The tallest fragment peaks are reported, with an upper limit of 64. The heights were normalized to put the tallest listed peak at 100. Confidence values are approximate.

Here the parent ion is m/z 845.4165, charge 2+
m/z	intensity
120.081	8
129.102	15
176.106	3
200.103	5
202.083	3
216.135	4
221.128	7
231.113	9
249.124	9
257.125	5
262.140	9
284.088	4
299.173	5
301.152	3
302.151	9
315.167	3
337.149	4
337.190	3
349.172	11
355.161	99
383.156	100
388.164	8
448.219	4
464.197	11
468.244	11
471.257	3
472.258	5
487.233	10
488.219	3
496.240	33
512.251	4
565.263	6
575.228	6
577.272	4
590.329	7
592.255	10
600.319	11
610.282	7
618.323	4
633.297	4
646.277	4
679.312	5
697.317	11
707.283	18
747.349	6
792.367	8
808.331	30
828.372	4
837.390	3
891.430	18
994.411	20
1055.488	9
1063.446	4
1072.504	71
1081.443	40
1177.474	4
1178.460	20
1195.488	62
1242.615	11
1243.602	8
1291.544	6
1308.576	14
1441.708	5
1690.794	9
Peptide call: FTAQGLPDLNHSQVY
Reliability: 90%
PTMs: none
Molecular formula: C76H112N20O24
Calculated monoisotopic mass: 1688.8158 Da
Protein: Regulator of nonsense transcripts 1 (UPF1, Q92900)
Residues: 474-488
Taxon: Homo sapiens
Peptide ends: one end was not made by the enzyme
Residues the ladder does not order: F1-T2, A3-Q4, G5-L6, P7-L9, S12-Y15
Peak annotations:
y9	1072.504
y4	496.240
y11	1242.615
b6-H2O	600.319
b5-H2O	487.233
y9-NH3	1055.488
b2-H2O	231.113
b3-H2O	302.151
b2	249.124
F immonium	120.081
a6	590.329
a2	221.128
y6	747.349
int AQG	257.125
y13	1441.708
int QGL	299.173
b6	618.323
int PDLNH	577.272
y5	633.297
b4	448.219
b5-NH3	488.219
int TAQ	301.152
int SQV	315.167

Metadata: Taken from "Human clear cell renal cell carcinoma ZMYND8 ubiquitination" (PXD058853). Material from Homo sapiens was analysed. The sample: strain: HEK293T; material: cell lysate immunoprecipitate; genotype: overexpression of tagged ZMYND8, ubiquitin and SPOP. Protein cleavage by trypsin. These spectra were measured on LTQ Orbitrap Elite. These are deconvoluted peaks, so an ion of higher charge, the precursor included, can appear at its 1+ m/z.